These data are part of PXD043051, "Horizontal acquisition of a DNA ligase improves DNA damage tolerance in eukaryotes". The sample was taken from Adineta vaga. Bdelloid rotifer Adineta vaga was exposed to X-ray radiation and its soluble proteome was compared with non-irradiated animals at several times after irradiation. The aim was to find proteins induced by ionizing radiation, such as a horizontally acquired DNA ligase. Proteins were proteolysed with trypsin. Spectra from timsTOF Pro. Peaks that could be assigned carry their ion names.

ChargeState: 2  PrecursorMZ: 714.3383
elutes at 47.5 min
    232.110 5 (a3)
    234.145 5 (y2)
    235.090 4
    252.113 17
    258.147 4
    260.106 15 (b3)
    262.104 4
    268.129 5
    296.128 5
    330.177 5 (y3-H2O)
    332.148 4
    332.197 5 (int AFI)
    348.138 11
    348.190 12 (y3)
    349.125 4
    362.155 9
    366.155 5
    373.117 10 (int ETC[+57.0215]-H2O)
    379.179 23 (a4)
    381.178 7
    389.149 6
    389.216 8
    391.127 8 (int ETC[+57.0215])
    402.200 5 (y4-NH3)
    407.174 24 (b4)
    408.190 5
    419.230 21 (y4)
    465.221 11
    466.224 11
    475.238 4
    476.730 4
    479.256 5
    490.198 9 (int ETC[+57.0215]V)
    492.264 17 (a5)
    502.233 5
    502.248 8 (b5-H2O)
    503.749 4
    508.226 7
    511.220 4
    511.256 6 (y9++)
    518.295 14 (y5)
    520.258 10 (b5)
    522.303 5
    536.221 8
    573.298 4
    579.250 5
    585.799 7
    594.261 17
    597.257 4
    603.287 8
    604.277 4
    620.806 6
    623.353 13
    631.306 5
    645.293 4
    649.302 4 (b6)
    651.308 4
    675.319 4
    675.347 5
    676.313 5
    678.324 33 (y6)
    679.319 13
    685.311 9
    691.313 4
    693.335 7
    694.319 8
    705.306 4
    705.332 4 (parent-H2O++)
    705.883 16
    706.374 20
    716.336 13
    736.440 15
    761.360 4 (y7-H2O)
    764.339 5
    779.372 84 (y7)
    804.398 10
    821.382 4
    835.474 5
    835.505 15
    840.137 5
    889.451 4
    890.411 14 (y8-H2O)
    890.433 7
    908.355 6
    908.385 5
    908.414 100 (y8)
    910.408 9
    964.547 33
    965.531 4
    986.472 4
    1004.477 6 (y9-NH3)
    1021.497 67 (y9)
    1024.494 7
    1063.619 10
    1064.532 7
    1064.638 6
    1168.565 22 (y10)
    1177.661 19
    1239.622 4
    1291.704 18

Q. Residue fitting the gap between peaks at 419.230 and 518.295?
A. Between the peaks lies a gap of 99.065, matching valine (V), for which the residue mass is 99.068.

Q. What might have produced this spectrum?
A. GMAFIETC[+57.0215]VANSK (99%)